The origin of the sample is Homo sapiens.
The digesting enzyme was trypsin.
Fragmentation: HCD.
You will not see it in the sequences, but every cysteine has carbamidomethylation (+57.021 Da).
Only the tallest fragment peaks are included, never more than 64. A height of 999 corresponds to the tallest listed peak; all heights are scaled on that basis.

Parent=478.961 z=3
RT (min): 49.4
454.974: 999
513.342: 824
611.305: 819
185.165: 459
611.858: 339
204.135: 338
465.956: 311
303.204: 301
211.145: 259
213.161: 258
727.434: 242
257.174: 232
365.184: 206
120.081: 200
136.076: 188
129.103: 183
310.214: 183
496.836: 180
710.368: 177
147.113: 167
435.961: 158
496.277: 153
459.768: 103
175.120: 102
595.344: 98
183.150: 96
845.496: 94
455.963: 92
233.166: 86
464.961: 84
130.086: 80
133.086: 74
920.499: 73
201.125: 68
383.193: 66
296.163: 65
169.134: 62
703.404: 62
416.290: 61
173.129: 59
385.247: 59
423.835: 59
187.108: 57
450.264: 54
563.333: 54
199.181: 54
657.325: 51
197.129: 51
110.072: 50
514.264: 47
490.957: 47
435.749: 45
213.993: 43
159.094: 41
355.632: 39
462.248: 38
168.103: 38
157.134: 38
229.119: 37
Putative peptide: IVPPTSLDVPLVGK, 99%
Modifications: none; Elemental formula: C67H115N15O19; Monoisotopic mass: 1433.8494 Da; Share of listed intensity explained: 52%; Backbone bonds with an ion: 9 of 13; Protein match: Neuronal acetylcholine receptor subunit beta-2 (CHRNB2, P17787)
Ion assignments: 147.113 -> y1, 204.135 -> y2, 303.204 -> y3, 416.290 -> y4, 513.342 -> y5, 257.174 -> y5++, 727.434 -> y7, 563.333 -> y11++, 611.858 -> y12++, 213.161 -> b2, 310.214 -> b3, 595.344 -> b6, 129.103 -> y1-H2O, 130.086 -> y1-NH3, 187.108 -> y2-NH3, 185.165 -> a2, 296.163 -> internal PPT, 383.193 -> internal PPTS, 496.277 -> internal PPTSL, 611.305 -> internal PPTSLD